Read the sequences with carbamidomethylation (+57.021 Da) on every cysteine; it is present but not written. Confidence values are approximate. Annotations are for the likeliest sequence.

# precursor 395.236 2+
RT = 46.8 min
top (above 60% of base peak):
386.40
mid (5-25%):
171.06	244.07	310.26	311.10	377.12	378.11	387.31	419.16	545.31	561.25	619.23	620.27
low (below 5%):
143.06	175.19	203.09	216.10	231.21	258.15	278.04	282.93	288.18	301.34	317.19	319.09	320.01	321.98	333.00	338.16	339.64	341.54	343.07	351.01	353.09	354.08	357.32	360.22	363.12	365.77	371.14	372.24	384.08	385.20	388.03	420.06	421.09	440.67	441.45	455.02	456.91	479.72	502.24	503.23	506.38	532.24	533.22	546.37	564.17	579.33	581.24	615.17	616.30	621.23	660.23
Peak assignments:
mz,ion
288.18,y2 +LR
419.16,y3 +M
532.24,y4 +L
619.23,y5 +S
171.06,b2 +GL
258.15,b3 +S
371.14,b4 +L
353.09,b4-H2O
143.06,a2
386.40,prec-H2O^2+
420.06,y3 isotope
620.27,y5 isotope
Candidates: {"GLSLMLR": "90%"}
Elemental formula: C34H64N10O9S; Calculated monoisotopic mass: 788.4578 Da; Matched intensity: 54%; Backbone bonds with an ion: 4 of 6; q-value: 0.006; Order taken from the database: G1-L2, L6-R7

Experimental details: The sample was digested using trypsin. MS/MS fragmentation: CID. Fragments were measured at unit resolution, so match them within 0.5 m/z.